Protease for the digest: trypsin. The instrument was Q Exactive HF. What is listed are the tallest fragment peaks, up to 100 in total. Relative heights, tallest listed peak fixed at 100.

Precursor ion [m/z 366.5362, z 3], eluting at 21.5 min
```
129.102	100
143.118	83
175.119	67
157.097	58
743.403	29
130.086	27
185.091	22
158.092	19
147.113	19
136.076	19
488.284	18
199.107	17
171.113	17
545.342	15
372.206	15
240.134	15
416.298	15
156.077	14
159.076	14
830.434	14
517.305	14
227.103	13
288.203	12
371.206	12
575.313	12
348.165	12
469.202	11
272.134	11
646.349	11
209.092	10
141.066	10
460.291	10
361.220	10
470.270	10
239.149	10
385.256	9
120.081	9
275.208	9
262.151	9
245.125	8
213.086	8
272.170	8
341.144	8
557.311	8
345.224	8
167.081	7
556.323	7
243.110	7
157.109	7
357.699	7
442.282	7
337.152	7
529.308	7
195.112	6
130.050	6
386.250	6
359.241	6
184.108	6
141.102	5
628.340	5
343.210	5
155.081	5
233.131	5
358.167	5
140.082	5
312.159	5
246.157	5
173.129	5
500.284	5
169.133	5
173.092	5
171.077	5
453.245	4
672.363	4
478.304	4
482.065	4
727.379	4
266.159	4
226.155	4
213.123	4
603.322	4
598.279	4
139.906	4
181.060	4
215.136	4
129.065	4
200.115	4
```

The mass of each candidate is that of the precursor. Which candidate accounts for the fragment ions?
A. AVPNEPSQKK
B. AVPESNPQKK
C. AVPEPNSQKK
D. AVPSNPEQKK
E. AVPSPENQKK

Candidate E: AVPSPENQKK.

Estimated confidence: 99%
Fragment ions:
y1-H2O	129.10
a2	143.12
y6	743.40
y1-NH3	130.09
y1	147.11
b2	171.11
y6++	372.21
y7	830.43
y4	517.31
internal NQK	371.21
internal PENQ	469.20
y5	646.35
y3-H2O	385.26
y2	275.21
internal PEN	341.14
y5-H2O	628.34
y4-NH3	500.28